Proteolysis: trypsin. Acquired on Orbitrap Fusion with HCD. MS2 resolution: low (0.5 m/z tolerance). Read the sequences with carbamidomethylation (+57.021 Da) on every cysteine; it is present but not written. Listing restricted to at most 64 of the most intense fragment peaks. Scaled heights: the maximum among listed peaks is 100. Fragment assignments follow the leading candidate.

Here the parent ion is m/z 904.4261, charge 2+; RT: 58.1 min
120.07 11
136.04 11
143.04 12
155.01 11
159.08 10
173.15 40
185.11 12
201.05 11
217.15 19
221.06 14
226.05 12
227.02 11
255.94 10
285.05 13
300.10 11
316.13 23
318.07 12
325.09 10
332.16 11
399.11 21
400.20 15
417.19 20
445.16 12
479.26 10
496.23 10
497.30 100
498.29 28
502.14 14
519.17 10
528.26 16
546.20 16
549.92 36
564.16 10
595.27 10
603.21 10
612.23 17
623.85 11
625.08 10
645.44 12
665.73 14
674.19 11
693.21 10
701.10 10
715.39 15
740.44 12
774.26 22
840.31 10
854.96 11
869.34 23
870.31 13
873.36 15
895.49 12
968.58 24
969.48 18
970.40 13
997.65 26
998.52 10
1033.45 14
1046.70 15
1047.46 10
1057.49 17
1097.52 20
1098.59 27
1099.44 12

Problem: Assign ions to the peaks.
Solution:
497.30  y5
173.15  a2
498.29  y5 isotope
968.58  y9
316.13  b3
869.34  y8
399.11  b4-H2O
417.19  b4
1097.52  y10
969.48  y9 isotope
612.23  y6
546.20  b5-H2O
400.20  y4
870.31  y8 isotope
740.44  y7
895.49  parent-H2O++
155.01  y1
120.07  imm. F
201.05  b2
479.26  y5-H2O
840.31  b7
595.27  y6-NH3
564.16  b5

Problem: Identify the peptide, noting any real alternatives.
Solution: {"SLDTFFEVEQDPGSTK[Label:13C(6)15N(2)]": "99%"}

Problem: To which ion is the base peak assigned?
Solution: That's y5 at m/z 497.30, in other words the last 5 residues (PGSTK), charge 1+.